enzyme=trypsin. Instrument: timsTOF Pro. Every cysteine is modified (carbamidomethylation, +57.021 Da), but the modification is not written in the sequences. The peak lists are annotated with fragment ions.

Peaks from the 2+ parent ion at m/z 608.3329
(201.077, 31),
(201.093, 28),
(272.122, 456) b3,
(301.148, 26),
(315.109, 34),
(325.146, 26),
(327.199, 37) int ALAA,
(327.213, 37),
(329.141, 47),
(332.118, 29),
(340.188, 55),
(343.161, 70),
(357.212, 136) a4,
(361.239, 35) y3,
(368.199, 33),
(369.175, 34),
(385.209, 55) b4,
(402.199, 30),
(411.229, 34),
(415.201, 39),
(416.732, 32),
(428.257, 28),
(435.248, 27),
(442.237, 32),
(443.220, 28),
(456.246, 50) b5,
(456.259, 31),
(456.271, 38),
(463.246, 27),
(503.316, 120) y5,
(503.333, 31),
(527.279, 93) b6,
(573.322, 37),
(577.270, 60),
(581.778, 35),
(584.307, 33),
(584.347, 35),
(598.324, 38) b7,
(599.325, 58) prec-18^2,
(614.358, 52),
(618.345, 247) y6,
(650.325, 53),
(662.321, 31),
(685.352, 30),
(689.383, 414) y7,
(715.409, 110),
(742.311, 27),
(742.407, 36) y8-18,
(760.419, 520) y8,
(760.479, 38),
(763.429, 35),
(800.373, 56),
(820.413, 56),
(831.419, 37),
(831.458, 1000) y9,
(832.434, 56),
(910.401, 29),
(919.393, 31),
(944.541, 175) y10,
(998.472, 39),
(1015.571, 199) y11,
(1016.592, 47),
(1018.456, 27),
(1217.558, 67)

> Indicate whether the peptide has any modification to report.
No reportable modification.

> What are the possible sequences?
{"AEALAAADAALTK": 0.99}

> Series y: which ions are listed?
y3, y5, y6, y7, y8, y9, y10 and y11.

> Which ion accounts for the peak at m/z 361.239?
m/z 361.239 is identified as y3, representing the last 3 residues (LTK), charge 1+.

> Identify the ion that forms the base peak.
The annotation at m/z 831.458 is y9, which stands for the last 9 residues (AAADAALTK), charge 1+.

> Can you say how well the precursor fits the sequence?
The m/z should be 608.3326 in theory, so the error is +0.5 ppm.